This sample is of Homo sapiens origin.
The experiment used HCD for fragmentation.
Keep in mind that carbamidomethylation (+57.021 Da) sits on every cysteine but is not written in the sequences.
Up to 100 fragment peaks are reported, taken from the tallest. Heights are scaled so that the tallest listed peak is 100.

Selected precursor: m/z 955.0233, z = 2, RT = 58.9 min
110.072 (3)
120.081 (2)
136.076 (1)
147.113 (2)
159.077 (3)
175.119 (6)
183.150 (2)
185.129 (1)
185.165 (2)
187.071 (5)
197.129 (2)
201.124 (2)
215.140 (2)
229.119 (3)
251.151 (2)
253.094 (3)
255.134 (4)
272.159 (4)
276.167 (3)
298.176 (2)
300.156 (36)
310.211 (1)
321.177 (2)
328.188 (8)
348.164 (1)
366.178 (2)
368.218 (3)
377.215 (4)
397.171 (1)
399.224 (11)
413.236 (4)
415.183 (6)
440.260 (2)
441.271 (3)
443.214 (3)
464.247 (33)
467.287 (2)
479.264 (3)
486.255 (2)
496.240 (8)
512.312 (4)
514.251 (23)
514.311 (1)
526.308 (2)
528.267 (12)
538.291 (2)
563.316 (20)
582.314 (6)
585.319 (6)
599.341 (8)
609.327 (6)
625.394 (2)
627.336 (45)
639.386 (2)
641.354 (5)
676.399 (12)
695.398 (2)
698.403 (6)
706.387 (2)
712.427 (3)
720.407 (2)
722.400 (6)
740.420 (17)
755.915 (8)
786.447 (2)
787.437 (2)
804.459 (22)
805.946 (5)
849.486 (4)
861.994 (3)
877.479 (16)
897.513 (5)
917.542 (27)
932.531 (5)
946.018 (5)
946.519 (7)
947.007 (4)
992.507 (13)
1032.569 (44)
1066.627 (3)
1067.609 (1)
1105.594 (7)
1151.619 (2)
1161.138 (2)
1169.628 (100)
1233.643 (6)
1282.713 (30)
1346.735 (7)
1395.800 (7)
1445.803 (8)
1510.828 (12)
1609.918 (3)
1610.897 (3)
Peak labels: 175.119 -> y(1)+ +R | 276.167 -> y(2)+ +T | 377.215 -> y(3)+ +T | 464.247 -> y(4)+ +S | 563.316 -> y(5)+ +V | 676.399 -> y(6)+ +I | 804.459 -> y(7)+ +Q | 917.542 -> y(8)+ +I | 1032.569 -> y(9)+ +D | 1169.628 -> y(10)+ +H | 585.319 -> y(10)++ | 1282.713 -> y(11)+ +I | 1395.800 -> y(12)+ +L | 698.403 -> y(12)++ | 1510.828 -> y(13)+ +D | 755.915 -> y(13)++ | 861.994 -> y(15)++ +IV | 897.513 -> y(16)++ +A | 187.071 -> b(2)+ +DA | 300.156 -> b(3)+ +I | 399.224 -> b(4)+ +V | 514.251 -> b(5)+ +D | 627.336 -> b(6)+ +L | 740.420 -> b(7)+ +I | 877.479 -> b(8)+ +H | 992.507 -> b(9)+ +D | 1105.594 -> b(10)+ +I | 1233.643 -> b(11)+ +Q | 1346.735 -> b(12)+ +I | 1445.803 -> b(13)+ +V | 786.447 -> y(7)-H2O+ | 787.437 -> y(7)-NH3+ | 1151.619 -> y(10)-H2O+ | 496.240 -> b(5)-H2O+ | 609.327 -> b(6)-H2O+ | 159.077 -> a(2)+ | 272.159 -> a(3)+ | 486.255 -> a(5)+ | 599.341 -> a(6)+ | 712.427 -> a(7)+ | 849.486 -> a(8)+ | 946.018 -> p-H2O++ | 946.519 -> p-NH3++ | 185.129 -> int(AI) | 201.124 -> int(DL-CO) | 229.119 -> int(DL) | 251.151 -> int(IH) | 253.094 -> int(HD) | 328.188 -> int(IVD) | 366.178 -> int(IHD) | 441.271 -> int(IVDL) | 479.264 -> int(DLIH) | 110.072 -> imm(H)
Top candidate: DAIVDLIHDIQIVSTTR
Probability correct: 99%
Modifications: none
Monoisotopic mass: 1908.0316 Da
Protein match: Nuclear pore membrane glycoprotein 210 (NUP210, Q8TEM1)
Taxon: Homo sapiens
Observed mass: 1908.032 Da
Order taken from the database: none